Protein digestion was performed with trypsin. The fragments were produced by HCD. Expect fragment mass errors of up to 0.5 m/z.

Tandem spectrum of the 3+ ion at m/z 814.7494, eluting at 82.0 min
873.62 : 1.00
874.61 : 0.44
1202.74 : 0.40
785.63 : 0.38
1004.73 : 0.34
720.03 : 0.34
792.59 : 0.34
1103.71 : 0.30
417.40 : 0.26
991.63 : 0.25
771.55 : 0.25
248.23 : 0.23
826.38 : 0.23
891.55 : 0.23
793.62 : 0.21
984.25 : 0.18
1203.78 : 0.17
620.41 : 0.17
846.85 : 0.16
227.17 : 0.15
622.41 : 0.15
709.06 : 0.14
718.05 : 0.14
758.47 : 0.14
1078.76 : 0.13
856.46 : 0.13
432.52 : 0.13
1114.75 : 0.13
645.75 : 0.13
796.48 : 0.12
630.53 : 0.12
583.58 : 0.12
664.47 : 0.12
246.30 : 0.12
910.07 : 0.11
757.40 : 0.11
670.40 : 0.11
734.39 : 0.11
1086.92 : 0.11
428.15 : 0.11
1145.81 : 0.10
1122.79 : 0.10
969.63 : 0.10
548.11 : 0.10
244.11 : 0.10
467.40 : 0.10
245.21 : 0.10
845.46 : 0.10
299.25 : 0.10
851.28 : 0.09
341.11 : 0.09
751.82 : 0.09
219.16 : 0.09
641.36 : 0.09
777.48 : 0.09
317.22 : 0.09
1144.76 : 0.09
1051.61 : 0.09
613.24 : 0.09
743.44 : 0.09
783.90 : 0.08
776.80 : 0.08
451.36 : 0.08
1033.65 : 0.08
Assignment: RVEYPIDPTMHVLVGDGSEVTK
Reliability: 0.99
Mods: none
Elemental formula: C107H172N28O35S
Monoisotopic mass: 2441.2261 Da
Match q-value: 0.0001
Stretches of unproven order: R1-I6, P8-M10, G15-D16, G17-S18, E19-V20, T21-K22
What each peak is:
m/z 248.23: y2+
m/z 620.41: y6+
m/z 792.59: y8+
m/z 891.55: y9+
m/z 1004.73: y10+
m/z 1103.71: y11+
m/z 785.63: y15++
m/z 758.47: b6+
m/z 873.62: b7+
m/z 1202.74: b10+
m/z 670.40: b11++
m/z 720.03: b12++
m/z 826.38: b14++
m/z 984.25: b18++
m/z 776.80: b13++ or y15-H2O++
m/z 793.62: y8+ 13C
m/z 874.61: b7+ 13C
m/z 1203.78: b10+ 13C